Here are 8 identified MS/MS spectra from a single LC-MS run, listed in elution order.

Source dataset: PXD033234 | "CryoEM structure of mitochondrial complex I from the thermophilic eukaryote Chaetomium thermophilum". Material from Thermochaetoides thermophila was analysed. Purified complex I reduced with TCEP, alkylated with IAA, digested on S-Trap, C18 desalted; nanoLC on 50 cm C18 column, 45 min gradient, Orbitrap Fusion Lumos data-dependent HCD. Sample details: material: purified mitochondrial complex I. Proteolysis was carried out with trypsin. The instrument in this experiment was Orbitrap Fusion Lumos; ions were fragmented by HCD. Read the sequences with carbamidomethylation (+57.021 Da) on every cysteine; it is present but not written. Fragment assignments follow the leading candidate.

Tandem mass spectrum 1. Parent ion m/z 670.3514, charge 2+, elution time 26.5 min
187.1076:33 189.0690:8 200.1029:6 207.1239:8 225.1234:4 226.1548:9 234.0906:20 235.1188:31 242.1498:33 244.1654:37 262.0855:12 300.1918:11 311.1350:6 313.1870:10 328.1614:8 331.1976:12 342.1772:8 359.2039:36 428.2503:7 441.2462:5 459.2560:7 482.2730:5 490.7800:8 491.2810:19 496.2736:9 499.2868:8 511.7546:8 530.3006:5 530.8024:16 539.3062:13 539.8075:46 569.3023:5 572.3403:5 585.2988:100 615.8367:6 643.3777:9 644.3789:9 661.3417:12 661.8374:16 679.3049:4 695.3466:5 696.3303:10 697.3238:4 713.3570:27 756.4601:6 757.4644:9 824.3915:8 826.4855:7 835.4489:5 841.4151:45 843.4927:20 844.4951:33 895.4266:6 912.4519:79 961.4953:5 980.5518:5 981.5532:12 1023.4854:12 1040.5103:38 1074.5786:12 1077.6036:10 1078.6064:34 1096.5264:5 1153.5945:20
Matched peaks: b(2) = 187.1076 | internal-QA = 200.1029 | internal-LQ = 242.1498 | b(3) = 300.1918 | internal-LQA = 313.1870 | internal-QAQ = 328.1614 | y(3)-NH3 = 342.1772 | y(3) = 359.2039 | b(4) = 428.2503 | internal-LQAQ = 441.2462 | b(5) = 499.2868 | y(9)-H2O^2 = 511.7546 | y(5) = 585.2988 | precursor-H2O^2 = 661.3417 | precursor-NH3^2 = 661.8374 | y(6)-H2O = 695.3466 | y(6)-NH3 = 696.3303 | y(6) = 713.3570 | y(7)-NH3 = 824.3915 | y(7) = 841.4151 | y(8)-NH3 = 895.4266 | y(8) = 912.4519 | y(9)-NH3 = 1023.4854 | y(9) = 1040.5103 | y(10) = 1153.5945
Candidate sequences: {"SVLQAQQPEPSR": "near certain, 99%"}
Formula: C56H94N18O20
Monoisotopic mass: 1338.6892 Da
Bond coverage: 7 of 11
Apparently also in the isolation window: CTPHSIALGASPK (2+), giving y(2) = 244.1654 | b(2) = 262.0855 | y(3) = 331.1976 | y(5) = 459.2560 | y(6) = 572.3403 | y(7) = 643.3777 | y(8) = 756.4601 | y(9) = 843.4927 | y(10) = 980.5518 | y(11) = 1077.6036

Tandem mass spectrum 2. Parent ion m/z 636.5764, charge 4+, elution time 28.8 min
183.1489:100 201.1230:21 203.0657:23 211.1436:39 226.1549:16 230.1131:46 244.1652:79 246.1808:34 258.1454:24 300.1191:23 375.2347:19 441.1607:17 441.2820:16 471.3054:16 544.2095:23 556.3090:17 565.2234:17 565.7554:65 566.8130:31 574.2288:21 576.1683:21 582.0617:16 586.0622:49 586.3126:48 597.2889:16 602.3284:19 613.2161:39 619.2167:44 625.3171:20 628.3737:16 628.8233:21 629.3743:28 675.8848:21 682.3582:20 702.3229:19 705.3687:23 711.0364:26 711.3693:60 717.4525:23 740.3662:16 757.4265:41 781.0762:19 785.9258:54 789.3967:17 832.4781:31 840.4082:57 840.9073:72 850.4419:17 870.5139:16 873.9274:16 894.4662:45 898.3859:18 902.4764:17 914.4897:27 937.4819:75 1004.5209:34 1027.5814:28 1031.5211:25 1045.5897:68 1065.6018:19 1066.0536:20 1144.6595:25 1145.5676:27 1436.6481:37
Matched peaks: b(2) = 203.0657 | internal-LSG = 258.1454 | b(3) = 300.1191 | y(4) = 471.3054 | y(23)^4 = 586.0622 | y(23)^4+i = 586.3126 | y(18)^3 = 625.3171 | y(6) = 629.3743 | y(13)^2 = 675.8848 | y(21)^3 = 711.0364 | y(21)^3+i = 711.3693 | b(15)^2 = 740.3662 | y(7) = 757.4265 | y(23)^3 = 781.0762 | y(15)^2 = 785.9258 | y(16)^2 = 850.4419 | y(8) = 870.5139 | y(18)^2 = 937.4819 | y(21)^2 = 1066.0536
Candidate sequences: {"SDPLSGISSEGYTGKGHIQSAPARK": "near certain, 99%"}
Formula: C108H175N33O38
Monoisotopic mass: 2542.2776 Da
Bond coverage: 12 of 24

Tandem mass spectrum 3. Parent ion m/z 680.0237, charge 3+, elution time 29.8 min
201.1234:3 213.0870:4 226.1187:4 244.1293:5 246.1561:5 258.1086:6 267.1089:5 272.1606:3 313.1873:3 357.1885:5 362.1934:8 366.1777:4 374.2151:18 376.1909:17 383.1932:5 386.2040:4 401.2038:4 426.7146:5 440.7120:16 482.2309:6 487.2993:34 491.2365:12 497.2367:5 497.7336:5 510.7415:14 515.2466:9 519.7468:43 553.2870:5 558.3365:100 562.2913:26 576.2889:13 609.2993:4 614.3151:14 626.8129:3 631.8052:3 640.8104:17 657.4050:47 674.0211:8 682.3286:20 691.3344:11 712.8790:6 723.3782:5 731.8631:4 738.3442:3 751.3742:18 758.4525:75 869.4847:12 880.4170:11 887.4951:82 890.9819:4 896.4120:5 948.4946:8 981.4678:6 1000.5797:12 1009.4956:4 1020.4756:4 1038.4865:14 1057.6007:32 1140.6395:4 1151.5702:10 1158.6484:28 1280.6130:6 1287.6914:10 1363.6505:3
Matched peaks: internal-TV = 201.1234 | internal-DK = 244.1293 | y(2) = 246.1561 | b(3) = 258.1086 | internal-HE = 267.1089 | internal-TGI = 272.1606 | internal-AIQ = 313.1873 | y(3)-NH3 = 357.1885 | internal-EVH = 366.1777 | y(3) = 374.2151 | b(7)^2 = 376.1909 | b(4) = 386.2040 | internal-ETGI = 401.2038 | b(8)^2 = 440.7120 | b(9)-H2O^2 = 482.2309 | y(4) = 487.2993 | b(9)^2 = 491.2365 | b(5)-H2O = 497.2367 | b(10)-H2O^2 = 510.7415 | b(5) = 515.2466 | b(10)^2 = 519.7468 | y(5) = 558.3365 | b(11)^2 = 576.2889 | b(6) = 614.3151 | b(12)-H2O^2 = 631.8052 | b(12)^2 = 640.8104 | y(6) = 657.4050 | precursor-H2O^3 = 674.0211 | b(13)-H2O^2 = 682.3286 | b(13)^2 = 691.3344 | y(13)^2 = 712.8790 | a(7) = 723.3782 | b(14)-H2O^2 = 731.8631 | b(7) = 751.3742 | y(7) = 758.4525 | y(8)-H2O = 869.4847 | b(8) = 880.4170 | y(8) = 887.4951 | y(16)^2 = 890.9819 | y(17)^2 = 948.4946 | b(9) = 981.4678 | y(9) = 1000.5797 | b(10)-H2O = 1020.4756 | b(10) = 1038.4865 | y(10) = 1057.6007 | y(11)-H2O = 1140.6395 | b(11) = 1151.5702 | y(11) = 1158.6484 | b(12) = 1280.6130 | y(12) = 1287.6914 | b(13)-H2O = 1363.6505
Candidate sequences: {"AADKEVHETGIETVAIQAR": "near certain, 99%"}
Formula: C86H144N26O31
Monoisotopic mass: 2037.0491 Da
Bond coverage: 16 of 18

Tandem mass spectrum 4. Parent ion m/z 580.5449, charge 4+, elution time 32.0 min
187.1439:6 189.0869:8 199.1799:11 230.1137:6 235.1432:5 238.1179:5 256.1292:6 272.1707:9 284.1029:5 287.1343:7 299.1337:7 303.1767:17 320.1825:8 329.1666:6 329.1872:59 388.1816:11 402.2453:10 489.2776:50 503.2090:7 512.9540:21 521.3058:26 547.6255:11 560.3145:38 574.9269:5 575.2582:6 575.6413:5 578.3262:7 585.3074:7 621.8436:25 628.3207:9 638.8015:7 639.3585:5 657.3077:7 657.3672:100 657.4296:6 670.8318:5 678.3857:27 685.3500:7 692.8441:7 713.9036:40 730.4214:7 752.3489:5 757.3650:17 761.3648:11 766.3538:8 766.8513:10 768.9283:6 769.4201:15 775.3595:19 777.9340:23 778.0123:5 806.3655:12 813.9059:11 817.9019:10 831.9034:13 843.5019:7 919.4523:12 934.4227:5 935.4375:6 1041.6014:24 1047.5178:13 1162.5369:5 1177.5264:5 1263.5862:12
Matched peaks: internal-QT = 230.1137 | internal-PAS-H2O = 238.1179 | internal-PAS = 256.1292 | b(3) = 287.1343 | y(3) = 303.1767 | y(7)-H2O^2 = 320.1825 | y(7)^2 = 329.1872 | b(4) = 388.1816 | y(4) = 402.2453 | y(5) = 489.2776 | b(5) = 503.2090 | y(6) = 560.3145 | y(7)-H2O = 639.3585 | y(7) = 657.3672 | b(14)-H2O^2 = 766.3538 | b(14)-NH3^2 = 766.8513 | b(14)^2 = 775.3595 | b(15)^2 = 831.9034
Candidate sequences: {"TGQTDIQKDKDDGFIPASVAGR": "very likely, 90%"}
Formula: C98H159N29O36
Monoisotopic mass: 2318.1503 Da
Bond coverage: 9 of 21

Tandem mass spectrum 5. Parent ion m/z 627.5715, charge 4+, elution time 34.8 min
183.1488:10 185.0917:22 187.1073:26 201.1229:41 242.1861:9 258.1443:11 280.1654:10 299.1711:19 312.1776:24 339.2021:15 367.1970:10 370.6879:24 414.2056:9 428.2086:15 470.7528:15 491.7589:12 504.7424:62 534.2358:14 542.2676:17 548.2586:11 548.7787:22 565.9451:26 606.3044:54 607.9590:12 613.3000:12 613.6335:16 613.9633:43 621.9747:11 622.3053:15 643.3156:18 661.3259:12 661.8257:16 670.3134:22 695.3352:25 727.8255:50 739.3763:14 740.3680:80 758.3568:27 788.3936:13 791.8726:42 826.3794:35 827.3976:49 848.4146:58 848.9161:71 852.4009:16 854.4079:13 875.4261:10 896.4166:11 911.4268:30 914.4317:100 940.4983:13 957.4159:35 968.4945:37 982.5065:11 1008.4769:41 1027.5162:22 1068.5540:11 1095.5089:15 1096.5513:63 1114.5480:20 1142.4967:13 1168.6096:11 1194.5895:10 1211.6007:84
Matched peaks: internal-PS = 185.0917 | b(2) = 201.1229 | b(3) = 258.1443 | y(2) = 312.1776 | internal-PIQ = 339.2021 | y(6)^2 = 370.6879 | y(7)^2 = 414.2056 | y(4) = 542.2676 | y(11)^2 = 606.3044 | y(5) = 643.3156 | y(12)-H2O^2 = 661.3259 | y(12)-NH3^2 = 661.8257 | y(6) = 740.3680 | y(7) = 827.3976 | y(8)-H2O = 896.4166 | y(8) = 914.4317 | y(9) = 1027.5162 | y(10) = 1114.5480 | b(11) = 1168.6096 | y(11) = 1211.6007
Candidate sequences: {"SIGGPENRFPIQPSISSPTTEHR": "near certain, 99%"}
Formula: C108H171N33O36
Monoisotopic mass: 2506.2564 Da
Bond coverage: 12 of 22

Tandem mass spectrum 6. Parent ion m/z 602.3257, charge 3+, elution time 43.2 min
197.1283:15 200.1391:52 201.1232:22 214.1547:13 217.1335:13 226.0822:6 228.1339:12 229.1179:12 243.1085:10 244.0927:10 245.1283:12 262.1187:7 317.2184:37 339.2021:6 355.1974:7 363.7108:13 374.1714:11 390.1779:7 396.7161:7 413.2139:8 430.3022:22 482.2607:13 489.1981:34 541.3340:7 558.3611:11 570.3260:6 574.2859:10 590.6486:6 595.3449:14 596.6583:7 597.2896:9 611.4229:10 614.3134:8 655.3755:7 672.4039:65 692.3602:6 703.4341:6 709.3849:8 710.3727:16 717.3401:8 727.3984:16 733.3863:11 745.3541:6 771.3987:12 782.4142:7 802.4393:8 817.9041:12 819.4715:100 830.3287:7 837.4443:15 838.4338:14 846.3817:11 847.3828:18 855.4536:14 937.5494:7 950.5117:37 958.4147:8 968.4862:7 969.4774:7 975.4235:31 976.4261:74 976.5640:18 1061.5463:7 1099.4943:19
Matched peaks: internal-ID-CO = 201.1232 | a(2) = 214.1547 | internal-ID = 229.1179 | internal-NQ = 243.1085 | internal-DQ = 244.0927 | internal-FN = 262.1187 | y(3) = 317.2184 | b(6)-H2O^2 = 355.1974 | internal-FNQ = 390.1779 | internal-NQIG = 413.2139 | y(4) = 430.3022 | b(4)-NH3 = 482.2607 | y(5)-NH3 = 541.3340 | y(5) = 558.3611 | b(5)-NH3 = 595.3449 | y(6)-NH3 = 655.3755 | y(6) = 672.4039 | b(6)-H2O = 709.3849 | b(6)-NH3 = 710.3727 | b(6) = 727.3984 | y(13)^2 = 782.4142 | y(7)-NH3 = 802.4393 | y(7) = 819.4715 | b(7)-H2O = 837.4443 | b(7)-NH3 = 838.4338 | b(7) = 855.4536 | y(8) = 950.5117 | b(8)-H2O = 968.4862 | b(8)-NH3 = 969.4774 | y(9)-NH3 = 1061.5463
Candidate sequences: {"QIKEIDQMFNQIGIK": "near certain, 99%"}
Formula: C80H133N21O24S
Monoisotopic mass: 1803.9553 Da
Bond coverage: 8 of 14

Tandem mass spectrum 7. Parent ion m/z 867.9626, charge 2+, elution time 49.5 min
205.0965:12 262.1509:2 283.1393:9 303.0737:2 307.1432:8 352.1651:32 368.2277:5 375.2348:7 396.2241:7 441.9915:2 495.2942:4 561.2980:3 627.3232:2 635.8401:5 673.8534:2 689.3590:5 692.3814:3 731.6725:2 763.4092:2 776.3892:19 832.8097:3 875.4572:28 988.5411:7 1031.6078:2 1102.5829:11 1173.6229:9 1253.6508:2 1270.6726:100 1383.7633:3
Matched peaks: b(2) = 205.0965 | y(2) = 262.1509 | internal-PAN = 283.1393 | b(3) = 352.1651 | y(3) = 375.2348 | internal-LPAN = 396.2241 | internal-PANIV = 495.2942 | y(5) = 561.2980 | y(12)-NH3^2 = 627.3232 | y(12)^2 = 635.8401 | y(6) = 689.3590 | y(13)^2 = 692.3814 | y(7) = 776.3892 | y(8) = 875.4572 | y(9) = 988.5411 | y(10) = 1102.5829 | y(11) = 1173.6229 | y(12)-NH3 = 1253.6508 | y(12) = 1270.6726 | y(13) = 1383.7633
Candidate sequences: {"GFFLPANIVSQADLSR": "near certain, 99%"}
Formula: C79H123N21O23
Monoisotopic mass: 1733.9101 Da
Bond coverage: 12 of 15

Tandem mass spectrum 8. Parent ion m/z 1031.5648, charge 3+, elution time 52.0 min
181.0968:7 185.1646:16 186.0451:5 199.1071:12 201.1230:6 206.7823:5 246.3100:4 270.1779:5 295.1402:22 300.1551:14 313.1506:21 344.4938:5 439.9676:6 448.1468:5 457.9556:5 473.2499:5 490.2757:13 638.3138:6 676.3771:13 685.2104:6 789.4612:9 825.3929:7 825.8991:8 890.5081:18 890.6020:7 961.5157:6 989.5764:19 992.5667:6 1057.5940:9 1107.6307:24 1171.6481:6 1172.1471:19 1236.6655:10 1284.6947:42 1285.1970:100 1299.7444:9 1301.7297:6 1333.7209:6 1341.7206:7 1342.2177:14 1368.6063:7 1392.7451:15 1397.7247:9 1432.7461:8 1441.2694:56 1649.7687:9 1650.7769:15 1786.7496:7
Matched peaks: a(2) = 185.1646 | internal-PTN-H2O = 295.1402 | internal-PTN = 313.1506 | y(4)-NH3 = 473.2499 | y(4) = 490.2757 | y(6) = 676.3771 | y(7) = 789.4612 | y(8) = 890.5081 | y(9) = 989.5764 | y(19)^2 = 1057.5940 | y(21)^2 = 1171.6481 | y(23)^2 = 1284.6947 | y(23)^2+i = 1285.1970 | y(12) = 1299.7444 | y(24)^2 = 1341.7206 | b(25)-NH3^2 = 1342.2177
Candidate sequences: {"LVPTNPEEVMVIRDVTPNVVTLSVPFAR": "very likely, 90%"}
Formula: C139H230N36O41S
Monoisotopic mass: 3091.6740 Da
Bond coverage: 10 of 27